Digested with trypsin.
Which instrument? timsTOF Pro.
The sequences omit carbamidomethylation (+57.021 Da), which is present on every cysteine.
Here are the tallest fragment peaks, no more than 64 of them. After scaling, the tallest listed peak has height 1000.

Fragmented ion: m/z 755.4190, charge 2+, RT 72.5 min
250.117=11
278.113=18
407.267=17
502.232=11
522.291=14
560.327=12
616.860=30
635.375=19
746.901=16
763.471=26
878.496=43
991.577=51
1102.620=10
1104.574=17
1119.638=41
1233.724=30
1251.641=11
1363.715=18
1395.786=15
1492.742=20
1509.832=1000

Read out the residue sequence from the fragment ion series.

From precursor m/z 755.4190 and charge 2+, the neutral mass comes to 1508.823 Da.

y-ion ladder, read starting at the C-terminus, from H2O plus a proton (19.018):
y? 407.267: +388.249 = residues left unassigned
y? 522.291: +115.024 = D
y? 635.375: +113.084 = L/I
y? 763.471: +128.096 = K
y? 878.496: +115.025 = D
y? 991.577: +113.081 = L/I
y? 1119.638: +128.061 = Q
y? 1395.786: +276.148 = tentatively L/I + Y, order unknown
Subtracting the last y ion from MH+: 114.04 = a mass that would fit N, or G + G

In the b series, reading runs from the N-terminus and begins at a proton (1.007):
b? 278.113: +277.106 = tentatively N + Y, order unknown
b? 1363.715: +1085.602 = residues left unassigned
Interval from the last b ion to the full peptide (MH+ less H2O): 128.11 = K

Between the cleavages of b 278.113 and y 1395.786, by the precursor mass: 163.06 = Y
Between the cleavages of b 278.113 and y 1119.638, by the precursor mass: 113.09 = L/I
Between the cleavages of b 1363.715 and y 407.267, by the precursor mass: 260.14 = tentatively F + L/I, order unknown

Reading, N- to C-terminus: <gap 114.04>YLQLDKLD<gap 260.14>K (unresolved stretches are given as masses). L is written for L/I.

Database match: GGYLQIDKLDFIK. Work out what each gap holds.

114.04 = GG (calculated 114.043)
260.14 = FI (calculated 260.152)
Calculated mass 1508.824 Da; observed 1508.823 Da.

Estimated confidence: firm
Labelled peaks: 1509.832 [precursor+]; 991.577 [y8+]; 878.496 [y7+]; 1119.638 [y9+]; 616.860 [y10++]; 763.471 [y6+]; 635.375 [y5+]; 1363.715 [b12+]; 278.113 [b3+]; 407.267 [y3+]; 746.901 [precursor-NH3++]; 1395.786 [y11+]; 522.291 [y4+]; 560.327 [y9++]; 250.117 [a3+]; 502.232 [b5-NH3+]; 1102.620 [y9-NH3+]